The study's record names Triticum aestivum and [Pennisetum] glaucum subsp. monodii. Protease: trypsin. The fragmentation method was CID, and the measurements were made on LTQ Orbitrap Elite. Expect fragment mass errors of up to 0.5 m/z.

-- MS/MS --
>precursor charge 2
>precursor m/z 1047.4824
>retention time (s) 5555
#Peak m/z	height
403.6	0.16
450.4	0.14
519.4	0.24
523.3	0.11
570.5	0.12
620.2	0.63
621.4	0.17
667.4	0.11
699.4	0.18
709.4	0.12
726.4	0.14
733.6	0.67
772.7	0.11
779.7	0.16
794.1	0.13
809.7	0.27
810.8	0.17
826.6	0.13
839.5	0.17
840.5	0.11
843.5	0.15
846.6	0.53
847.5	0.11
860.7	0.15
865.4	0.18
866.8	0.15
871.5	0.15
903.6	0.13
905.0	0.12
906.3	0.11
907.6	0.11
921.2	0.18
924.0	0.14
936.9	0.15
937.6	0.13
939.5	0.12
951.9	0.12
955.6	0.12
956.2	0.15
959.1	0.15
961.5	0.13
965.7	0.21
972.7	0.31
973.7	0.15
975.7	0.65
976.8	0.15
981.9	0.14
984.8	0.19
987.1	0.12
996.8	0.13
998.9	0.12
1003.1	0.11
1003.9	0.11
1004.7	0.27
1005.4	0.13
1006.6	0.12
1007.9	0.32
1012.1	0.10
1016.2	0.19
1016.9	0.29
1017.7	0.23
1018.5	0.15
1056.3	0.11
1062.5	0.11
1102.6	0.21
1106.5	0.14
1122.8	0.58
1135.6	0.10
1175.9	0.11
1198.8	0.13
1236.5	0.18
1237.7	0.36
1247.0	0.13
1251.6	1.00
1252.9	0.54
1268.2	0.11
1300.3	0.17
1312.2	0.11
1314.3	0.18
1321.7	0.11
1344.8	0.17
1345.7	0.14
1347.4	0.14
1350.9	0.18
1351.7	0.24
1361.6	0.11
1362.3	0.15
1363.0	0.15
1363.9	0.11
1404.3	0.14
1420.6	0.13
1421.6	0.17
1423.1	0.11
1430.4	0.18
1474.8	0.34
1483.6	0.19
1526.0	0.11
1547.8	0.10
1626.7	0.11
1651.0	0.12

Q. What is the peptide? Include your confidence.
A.
#1 SLNENDAVEFEIITGDDGR | confident

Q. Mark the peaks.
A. y(5)+ = 519.4, y(6)+ = 620.2, b(7)-H2O+ = 726.4, y(7)+ = 733.6, b(8)+ = 843.5, y(8)+ = 846.6, y(8)+ isotope = 847.5, b(9)-NH3+ = 955.6, b(9)+ = 972.7, b(9)+ isotope = 973.7, y(9)+ = 975.7, y(9)+ isotope = 976.8, b(10)-NH3+ = 1102.6, y(10)+ = 1122.8, y(11)+ = 1251.6, b(12)-NH3+ = 1344.8, b(12)-NH3+ isotope = 1345.7, y(12)+ = 1350.9, b(12)+ = 1361.6, b(13)+ = 1474.8, y(15)+ = 1651.0

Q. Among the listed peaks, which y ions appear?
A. y5, y6, y7, y8, y9, y10, y11, y12 and y15.